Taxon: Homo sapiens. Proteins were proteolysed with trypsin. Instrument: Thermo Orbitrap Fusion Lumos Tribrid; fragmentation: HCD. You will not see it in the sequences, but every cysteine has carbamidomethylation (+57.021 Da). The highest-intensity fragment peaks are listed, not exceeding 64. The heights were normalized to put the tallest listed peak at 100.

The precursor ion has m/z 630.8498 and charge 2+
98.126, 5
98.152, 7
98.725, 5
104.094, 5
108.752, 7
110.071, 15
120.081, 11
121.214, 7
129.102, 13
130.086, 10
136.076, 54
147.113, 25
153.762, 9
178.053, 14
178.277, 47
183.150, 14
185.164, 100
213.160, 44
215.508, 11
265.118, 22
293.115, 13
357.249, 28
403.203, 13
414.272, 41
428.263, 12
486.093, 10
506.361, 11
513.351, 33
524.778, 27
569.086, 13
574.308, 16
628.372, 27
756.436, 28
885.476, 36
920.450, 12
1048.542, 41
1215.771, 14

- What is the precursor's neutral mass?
  1259.685 Da, calculated as (m/z − 1.00728) × 2.

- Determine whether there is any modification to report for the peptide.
  No, there is none to report.

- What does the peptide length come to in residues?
  Residues: 10.

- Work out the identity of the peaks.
  147.11	y1
357.25	y3
513.35	y4
628.37	y5
756.44	y6
885.48	y7
1048.54	y8
524.78	y8^2
574.31	y9^2
213.16	b2
129.10	y1-H2O
130.09	y1-NH3
185.16	a2
265.12	int YE-CO
293.12	int YE
136.08	imm Y

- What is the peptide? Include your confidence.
  LVYEQDRPLK
Confidence in the match: confident, 99%
Alternative assignments: none in contention